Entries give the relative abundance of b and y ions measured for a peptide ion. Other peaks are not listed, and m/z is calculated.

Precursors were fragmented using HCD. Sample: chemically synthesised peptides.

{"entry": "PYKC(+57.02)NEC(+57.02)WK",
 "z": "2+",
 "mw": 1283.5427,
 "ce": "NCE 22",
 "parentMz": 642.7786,
 "mz": [147.113, 261.123, 333.192, 389.218, 493.223, 512.721, 549.249, 569.726, 594.252, 622.265, 663.292, 736.308, 792.334, 896.339, 952.365, 1024.434, 1138.444, 1187.497],
 "intensity": [0.141, 0.497, 0.126, 0.256, 0.197, 1.000, 0.129, 0.146, 0.623, 0.033, 0.047, 0.180, 0.107, 0.775, 0.083, 0.799, 0.194, 0.162],
 "ion": ["y(1)", "b(2)", "y(2)", "b(3)", "y(3)", "y(7)++", "b(4)", "b(8)++", "y(8)++", "y(4)", "b(5)", "y(5)", "b(6)", "y(6)", "b(7)", "y(7)", "b(8)", "y(8)"]}

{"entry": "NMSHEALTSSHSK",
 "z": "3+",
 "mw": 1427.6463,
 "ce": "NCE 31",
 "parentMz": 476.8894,
 "mz": [147.113, 186.106, 229.622, 234.145, 246.091, 273.138, 300.116, 323.661, 333.123, 335.634, 371.204, 380.203, 415.722, 442.700, 458.236, 470.182, 480.243, 545.268, 548.773, 592.289, 599.224, 646.315, 657.809, 670.261, 759.400, 783.345, 830.437, 959.479],
 "intensity": [0.048, 0.010, 0.019, 0.222, 0.094, 0.135, 0.041, 0.224, 0.014, 0.044, 0.219, 0.016, 0.012, 0.016, 0.299, 0.043, 0.012, 0.868, 0.228, 0.426, 0.144, 1.000, 0.151, 0.489, 0.205, 0.132, 0.259, 0.274],
 "ion": ["y(1)", "y(3)++", "y(4)++", "y(2)", "b(2)", "y(5)++", "b(5)++", "y(6)++", "b(3)", "b(6)++", "y(3)", "y(7)++", "y(8)++", "b(8)++", "y(4)", "b(4)", "y(9)++", "y(5)", "y(10)++", "y(11)++", "b(5)", "y(6)", "y(12)++", "b(6)", "y(7)", "b(7)", "y(8)", "y(9)"]}

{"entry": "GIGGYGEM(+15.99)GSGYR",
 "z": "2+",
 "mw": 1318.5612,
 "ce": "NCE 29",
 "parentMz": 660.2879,
 "mz": [171.113, 175.119, 228.134, 285.156, 338.182, 343.650, 395.204, 436.682, 482.236, 505.241, 518.214, 539.257, 546.724, 575.235, 631.777, 686.293, 815.335, 872.357, 1035.420, 1092.442, 1149.463],
 "intensity": [0.368, 0.223, 0.147, 0.142, 0.042, 0.053, 0.126, 0.107, 0.068, 0.033, 0.366, 0.443, 0.134, 0.455, 0.048, 0.395, 0.212, 1.000, 0.193, 0.101, 0.581],
 "ion": ["b(2)", "y(1)", "b(3)", "b(4)", "y(2)", "y(6)++", "y(3)", "y(8)++", "y(4)", "b(6)", "y(9)++", "y(5)", "y(10)++", "y(11)++", "y(12)++", "y(6)", "y(7)", "y(8)", "y(9)", "y(10)", "y(11)"]}